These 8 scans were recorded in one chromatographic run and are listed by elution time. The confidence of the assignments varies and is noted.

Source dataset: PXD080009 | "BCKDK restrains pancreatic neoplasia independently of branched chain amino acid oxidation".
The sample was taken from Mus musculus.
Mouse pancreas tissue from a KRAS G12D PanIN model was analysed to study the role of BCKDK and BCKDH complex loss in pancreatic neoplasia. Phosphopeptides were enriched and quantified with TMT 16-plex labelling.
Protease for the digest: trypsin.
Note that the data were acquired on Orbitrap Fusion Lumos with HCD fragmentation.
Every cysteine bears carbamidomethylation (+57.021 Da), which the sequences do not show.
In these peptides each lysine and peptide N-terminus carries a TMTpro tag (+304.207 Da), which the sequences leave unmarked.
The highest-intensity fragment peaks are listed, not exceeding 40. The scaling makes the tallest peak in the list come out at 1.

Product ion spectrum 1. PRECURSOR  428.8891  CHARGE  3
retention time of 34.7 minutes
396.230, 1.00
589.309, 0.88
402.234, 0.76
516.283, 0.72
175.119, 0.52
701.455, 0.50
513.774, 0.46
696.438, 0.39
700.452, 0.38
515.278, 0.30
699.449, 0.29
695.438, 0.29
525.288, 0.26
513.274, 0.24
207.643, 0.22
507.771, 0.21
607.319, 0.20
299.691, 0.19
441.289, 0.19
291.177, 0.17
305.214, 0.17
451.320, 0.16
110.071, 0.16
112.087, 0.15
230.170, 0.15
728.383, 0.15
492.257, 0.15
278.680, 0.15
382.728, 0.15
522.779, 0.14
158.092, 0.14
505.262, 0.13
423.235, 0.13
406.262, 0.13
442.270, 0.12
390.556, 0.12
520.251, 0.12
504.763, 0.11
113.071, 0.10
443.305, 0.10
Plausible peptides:
* HRPS[Phospho]FTR [fairly confident]
Modified residues: phosphorylation on S4
Elemental formula: C47[13C]7H87N16[15N]2O16P
Monoisotopic mass: 1283.6461 Da
Mass error: -0.5 ppm
Protein match: Cordon-bleu protein-like 1 (Cobll1, Q3UMF0)
Matched peaks: imm. H = 110.071, imm. R-NH3 = 112.087, y1-NH3 = 158.092, y1 = 175.119, b2-NH3++ = 291.177, b2++ = 299.691, intact tag = 305.214, b4-H3PO4++ = 382.728, precursor-H3PO4+++ = 396.230, y3 = 423.235, b1 = 442.270, y4-H3PO4 = 492.257, y5-H3PO4 = 589.309

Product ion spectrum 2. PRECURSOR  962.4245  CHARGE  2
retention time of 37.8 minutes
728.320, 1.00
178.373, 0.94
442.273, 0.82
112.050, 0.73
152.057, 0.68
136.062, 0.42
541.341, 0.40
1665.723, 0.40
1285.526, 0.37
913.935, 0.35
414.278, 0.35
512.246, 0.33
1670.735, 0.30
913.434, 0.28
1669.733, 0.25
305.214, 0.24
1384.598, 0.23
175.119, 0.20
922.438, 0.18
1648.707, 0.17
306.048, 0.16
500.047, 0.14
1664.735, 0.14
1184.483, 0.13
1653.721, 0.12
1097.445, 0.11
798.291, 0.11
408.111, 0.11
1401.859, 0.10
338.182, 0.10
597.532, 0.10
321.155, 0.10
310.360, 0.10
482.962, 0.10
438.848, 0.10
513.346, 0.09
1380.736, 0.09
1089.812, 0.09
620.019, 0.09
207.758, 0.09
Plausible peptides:
* HVTSNAS[Phospho]DSESSYR [fairly confident]
* HVTS[Phospho]NASDSESSYR [doubtful]
The doubt is over which residue is modified.
Modified residues: phosphorylation on S7
Elemental formula: C69[13C]7H120N21[15N]2O33P
Monoisotopic mass: 1922.8332 Da
Mass error: +0.6 ppm
Protein match: Disks large homolog 1 (Dlg1, Q811D0)
Matched peaks, taking the likeliest candidate: y1 = 175.119, intact tag = 305.214, y2-NH3 = 321.155, y2 = 338.182, a1 = 414.278, b1 = 442.273, y4 = 512.246, a2 = 513.346, b2 = 541.341, y6 = 728.320, precursor-H3PO4++ = 913.434, precursor-H3PO4++ iso1 = 913.935, y10-H3PO4 = 1097.445, y11-H3PO4 = 1184.483, y12-H3PO4 = 1285.526, y13-H3PO4 = 1384.598

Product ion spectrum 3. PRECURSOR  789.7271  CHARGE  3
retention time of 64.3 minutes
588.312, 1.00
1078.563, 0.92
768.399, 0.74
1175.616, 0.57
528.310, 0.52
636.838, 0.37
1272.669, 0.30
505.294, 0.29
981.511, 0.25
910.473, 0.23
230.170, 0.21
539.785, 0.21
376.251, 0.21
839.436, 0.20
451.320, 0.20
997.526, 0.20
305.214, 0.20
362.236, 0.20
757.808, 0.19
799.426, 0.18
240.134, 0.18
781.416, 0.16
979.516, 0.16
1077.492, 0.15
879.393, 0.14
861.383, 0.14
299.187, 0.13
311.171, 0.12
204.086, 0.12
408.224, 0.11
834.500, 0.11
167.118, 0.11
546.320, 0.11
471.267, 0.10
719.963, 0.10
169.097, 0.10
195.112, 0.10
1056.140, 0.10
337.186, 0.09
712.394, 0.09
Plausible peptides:
* GPSPSS[Phospho]PTPPPAAAPAEQAPR [tentative]
* GPSPS[Phospho]SPTPPPAAAPAEQAPR [doubtful]
* GPS[Phospho]PSSPTPPPAAAPAEQAPR [doubtful]
The doubt is over which residue is modified.
Protein match: Glucocorticoid-induced transcript 1 protein (Glcci1, Q8K3I9)
Matched peaks, taking the likeliest candidate: internal PP-CO = 167.118, internal PA = 169.097, internal PP = 195.112, internal PAA = 240.134, intact tag = 305.214, internal PAAA = 311.171, internal PPAA = 337.186, b1 = 362.236, internal PPAAA = 408.224, y4 = 471.267, b3-H2O = 528.310, y11++ = 539.785, b3 = 546.320, y12++ = 588.312, y13++ = 636.838, b5-H2O = 712.394, y7 = 768.399, b6-H3PO4 = 799.426, y8 = 839.436, b6-H2O = 879.393, y9 = 910.473, y10 = 981.511, b8-H3PO4 = 997.526, b8-H2O = 1077.492, y11 = 1078.563, y12 = 1175.616, y13 = 1272.669

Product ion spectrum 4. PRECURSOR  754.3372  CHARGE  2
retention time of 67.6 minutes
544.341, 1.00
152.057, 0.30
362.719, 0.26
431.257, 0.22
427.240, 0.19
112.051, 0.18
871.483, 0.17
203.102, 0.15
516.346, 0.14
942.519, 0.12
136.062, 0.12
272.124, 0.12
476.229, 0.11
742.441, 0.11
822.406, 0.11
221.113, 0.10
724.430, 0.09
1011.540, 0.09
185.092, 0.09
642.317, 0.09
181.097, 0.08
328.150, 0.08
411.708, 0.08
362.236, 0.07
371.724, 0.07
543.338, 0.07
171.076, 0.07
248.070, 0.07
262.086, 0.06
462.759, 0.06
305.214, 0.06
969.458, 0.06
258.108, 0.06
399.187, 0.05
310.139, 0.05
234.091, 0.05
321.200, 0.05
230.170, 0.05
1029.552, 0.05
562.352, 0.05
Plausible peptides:
* GS[Phospho]LPTEASCTT [confident]
Modified residues: phosphorylation on S2
Elemental formula: C52[13C]7H100N13[15N]2O26PS
Monoisotopic mass: 1506.6598 Da
Mass error: +0.0 ppm
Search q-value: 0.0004
Matched peaks: y2-H2O = 203.102, y2 = 221.113, internal CT-CO = 234.091, internal SC = 248.070, internal CT = 262.086, intact tag = 305.214, internal PTE-H2O = 310.139, internal PTE = 328.150, b1 = 362.236, internal PTEA = 399.187, b2-H3PO4 = 431.257, b3-H3PO4 = 544.341, b3 = 642.317, b5-H3PO4 = 742.441, b5-H2O = 822.406, b6-H3PO4 = 871.483, b7-H3PO4 = 942.519, b6 = 969.458, b8-H3PO4 = 1029.552

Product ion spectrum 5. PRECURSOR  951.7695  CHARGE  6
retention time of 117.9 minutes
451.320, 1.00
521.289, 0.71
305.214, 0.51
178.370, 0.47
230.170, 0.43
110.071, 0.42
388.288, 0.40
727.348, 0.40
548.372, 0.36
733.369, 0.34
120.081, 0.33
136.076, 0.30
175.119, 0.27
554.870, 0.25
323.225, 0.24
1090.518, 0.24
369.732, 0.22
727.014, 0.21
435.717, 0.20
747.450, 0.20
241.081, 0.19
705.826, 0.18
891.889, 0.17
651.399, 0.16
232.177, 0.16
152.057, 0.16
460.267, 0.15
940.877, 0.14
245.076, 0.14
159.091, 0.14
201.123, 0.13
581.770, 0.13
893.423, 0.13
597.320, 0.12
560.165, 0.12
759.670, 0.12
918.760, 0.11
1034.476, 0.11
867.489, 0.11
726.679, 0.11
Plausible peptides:
* SQLDDHPES[Phospho]DEENFVDVGDDSDDEKFTDADKETAT[Phospho]DAVK [doubtful]
* S[Phospho]QLDDHPESDEENFVDVGDDSDDEKFTDADKETAT[Phospho]DAVK [doubtful]
* SQLDDHPES[Phospho]DEENFVDVGDDS[Phospho]DDEKFTDADKETATDAVK [doubtful]
* SQLDDHPES[Phospho]DEENFVDVGDDSDDEKFTDADKET[Phospho]ATDAVK [doubtful]
The doubt is over which residue is modified.
Matched peaks, taking the likeliest candidate: imm. H = 110.071, imm. F = 120.081, intact tag = 305.214, y1 = 451.320, b10-H3PO4++ = 705.826, b13-H3PO4++ = 891.889, b13++ = 940.877

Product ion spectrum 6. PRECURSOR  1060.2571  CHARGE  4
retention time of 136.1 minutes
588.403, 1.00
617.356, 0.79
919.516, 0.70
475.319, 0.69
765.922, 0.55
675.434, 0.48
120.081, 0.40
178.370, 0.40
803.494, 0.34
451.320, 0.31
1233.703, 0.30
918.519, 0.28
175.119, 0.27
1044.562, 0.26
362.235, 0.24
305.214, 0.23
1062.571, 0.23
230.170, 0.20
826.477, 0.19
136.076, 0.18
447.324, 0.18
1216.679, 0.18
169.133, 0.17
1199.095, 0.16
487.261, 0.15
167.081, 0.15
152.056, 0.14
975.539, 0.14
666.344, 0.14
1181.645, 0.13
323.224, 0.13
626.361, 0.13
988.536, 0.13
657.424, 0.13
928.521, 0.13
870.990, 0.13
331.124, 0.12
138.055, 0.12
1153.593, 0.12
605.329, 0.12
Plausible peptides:
* GLLSQNGSFGPS[Phospho]PVSGGECSPPLPAEPPGRPLSATLS[Phospho]R [doubtful]
* GLLSQNGSFGPS[Phospho]PVSGGECSPPLPAEPPGRPLS[Phospho]ATLSR [doubtful]
* GLLSQNGSFGPSPVSGGECS[Phospho]PPLPAEPPGRPLSATLS[Phospho]R [doubtful]
* GLLSQNGSFGPSPVSGGECS[Phospho]PPLPAEPPGRPLS[Phospho]ATLSR [doubtful]
The doubt is over which residue is modified.
Matched peaks, taking the likeliest candidate: imm. F = 120.081, y1 = 175.119, intact tag = 305.214, internal SGGE = 331.124, b1 = 362.235, a2 = 447.324, b2 = 475.319, b3 = 588.403, internal PPLPAE = 605.329, y12-H3PO4++ = 617.356, b4-H2O = 657.424, y12++ = 666.344, b4 = 675.434, y15-H3PO4++ = 765.922, b5 = 803.494, y8-H3PO4 = 826.477, y17-H3PO4++ = 870.990, y18-H3PO4++ = 919.516, b8-NH3 = 1044.562, y12-H3PO4 = 1233.703

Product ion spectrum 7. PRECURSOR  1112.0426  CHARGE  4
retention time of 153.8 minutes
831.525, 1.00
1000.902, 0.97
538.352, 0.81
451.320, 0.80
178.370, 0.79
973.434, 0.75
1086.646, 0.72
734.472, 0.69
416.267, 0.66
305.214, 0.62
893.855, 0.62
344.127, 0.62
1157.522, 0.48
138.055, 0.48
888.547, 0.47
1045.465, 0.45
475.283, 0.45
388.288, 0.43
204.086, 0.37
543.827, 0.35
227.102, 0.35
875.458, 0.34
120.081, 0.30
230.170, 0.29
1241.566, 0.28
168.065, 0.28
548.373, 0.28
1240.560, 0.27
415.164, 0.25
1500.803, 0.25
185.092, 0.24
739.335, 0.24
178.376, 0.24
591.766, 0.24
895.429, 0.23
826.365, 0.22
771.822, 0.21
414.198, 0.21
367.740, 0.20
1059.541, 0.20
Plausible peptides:
* TS[Phospho]PSSFPSPSTQPPGPSWTATFDTVPMDAPTGPPVSK [tentative]
Matched peaks: imm. F = 120.081, internal PS = 185.092, intact tag = 305.214, internal PMD = 344.127, y4++ = 367.740, internal PSTQ = 414.198, internal PMDA = 415.164, y5++ = 416.267, y1 = 451.320, b2-H3PO4 = 475.283, y2 = 538.352, y8++ = 543.827, y4 = 734.472, b4-H2O = 739.335, b5-H2O = 826.365, y5 = 831.525, y6 = 888.547, b6-H2O = 973.434, y18-NH3++ = 1059.541, y8 = 1086.646, b8-H2O = 1157.522, y12 = 1500.803

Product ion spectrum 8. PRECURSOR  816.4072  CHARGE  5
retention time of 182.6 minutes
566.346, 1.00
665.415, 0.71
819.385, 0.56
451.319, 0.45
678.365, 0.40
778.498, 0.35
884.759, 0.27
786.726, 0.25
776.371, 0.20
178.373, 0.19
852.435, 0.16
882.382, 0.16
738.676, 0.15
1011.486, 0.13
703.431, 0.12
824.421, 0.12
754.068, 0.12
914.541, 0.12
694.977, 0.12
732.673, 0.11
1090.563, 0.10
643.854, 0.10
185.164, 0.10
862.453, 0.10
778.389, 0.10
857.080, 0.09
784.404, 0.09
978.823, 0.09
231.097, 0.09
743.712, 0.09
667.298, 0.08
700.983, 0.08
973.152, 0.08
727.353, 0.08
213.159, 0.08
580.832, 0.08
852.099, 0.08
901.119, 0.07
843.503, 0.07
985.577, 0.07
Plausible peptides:
* GEATDLLRGS[Phospho]S[Phospho]PDVHTLLEITEESDAVLVDK [fairly confident]
Modified residues: phosphorylation on S10 and phosphorylation on S11
Elemental formula: C157[13C]14H285N39[15N]4O66P2
Monoisotopic mass: 4077.0093 Da
Mass error: -2.4 ppm
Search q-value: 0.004
Protein match: Caveolae-associated protein 1 (Cavin1, O54724)
Matched peaks: internal VL-CO = 185.164, internal VL = 213.159, internal TE = 231.097, y1 = 451.319, y2 = 566.346, b8++ = 580.832, b10-H3PO4++ = 643.854, y3 = 665.415, b15+++ = 667.298, b16+++ = 700.983, b11-H3PO4++ = 727.353, b17+++ = 738.676, b18+++ = 776.371, b5 = 778.389, y4 = 778.498, b19+++ = 819.385, b20+++ = 857.080, b13++ = 882.382